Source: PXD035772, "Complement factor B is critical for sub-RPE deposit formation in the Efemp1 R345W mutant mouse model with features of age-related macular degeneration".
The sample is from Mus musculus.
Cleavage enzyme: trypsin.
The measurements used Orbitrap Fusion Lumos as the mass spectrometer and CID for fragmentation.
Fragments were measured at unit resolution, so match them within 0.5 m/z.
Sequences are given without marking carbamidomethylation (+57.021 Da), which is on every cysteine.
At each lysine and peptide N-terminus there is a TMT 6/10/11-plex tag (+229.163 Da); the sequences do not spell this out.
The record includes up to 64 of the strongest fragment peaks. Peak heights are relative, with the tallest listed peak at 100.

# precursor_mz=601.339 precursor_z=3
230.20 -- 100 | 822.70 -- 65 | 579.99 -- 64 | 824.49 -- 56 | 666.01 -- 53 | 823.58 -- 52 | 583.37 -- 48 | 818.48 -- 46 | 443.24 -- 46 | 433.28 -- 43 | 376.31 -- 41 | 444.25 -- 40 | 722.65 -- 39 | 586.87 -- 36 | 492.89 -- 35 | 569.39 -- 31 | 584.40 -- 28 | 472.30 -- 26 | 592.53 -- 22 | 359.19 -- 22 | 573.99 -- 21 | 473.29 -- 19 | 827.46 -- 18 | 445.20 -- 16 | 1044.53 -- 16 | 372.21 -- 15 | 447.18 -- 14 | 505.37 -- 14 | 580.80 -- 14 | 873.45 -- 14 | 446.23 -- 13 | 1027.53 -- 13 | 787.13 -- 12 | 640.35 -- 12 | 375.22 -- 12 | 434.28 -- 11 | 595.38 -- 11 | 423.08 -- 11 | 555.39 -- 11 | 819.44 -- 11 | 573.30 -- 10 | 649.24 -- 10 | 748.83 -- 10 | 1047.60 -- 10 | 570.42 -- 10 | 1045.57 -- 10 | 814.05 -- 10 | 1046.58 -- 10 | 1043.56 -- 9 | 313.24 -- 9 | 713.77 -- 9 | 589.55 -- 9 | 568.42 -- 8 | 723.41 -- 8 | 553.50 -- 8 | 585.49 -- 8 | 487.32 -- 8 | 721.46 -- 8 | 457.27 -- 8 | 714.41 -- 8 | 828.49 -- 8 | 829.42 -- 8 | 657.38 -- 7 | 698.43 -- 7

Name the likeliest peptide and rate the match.
EIPATSRPSEEK, 99%

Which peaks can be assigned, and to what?
376.31  y1
505.37  y2
721.46  y4
818.48  y5
666.01  y10++
722.65  y11++
359.19  b1
472.30  b2
569.39  b3
828.49  b6
492.89  b7++
649.24  b10++
487.32  y2-H2O
1043.56  y7-H2O
1044.53  y7-NH3
640.35  b4 or b10-H2O++
595.38  precursor-H2O+++
570.42  b3 iso1
819.44  y5 iso1
1045.57  y7-NH3 iso1

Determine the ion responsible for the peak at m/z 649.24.
m/z 649.24 is due to b10++, that is, the first 10 residues (EIPATSRPSE), charge 2+.

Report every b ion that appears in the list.
b1, b2, b3, b6, b7 and b10.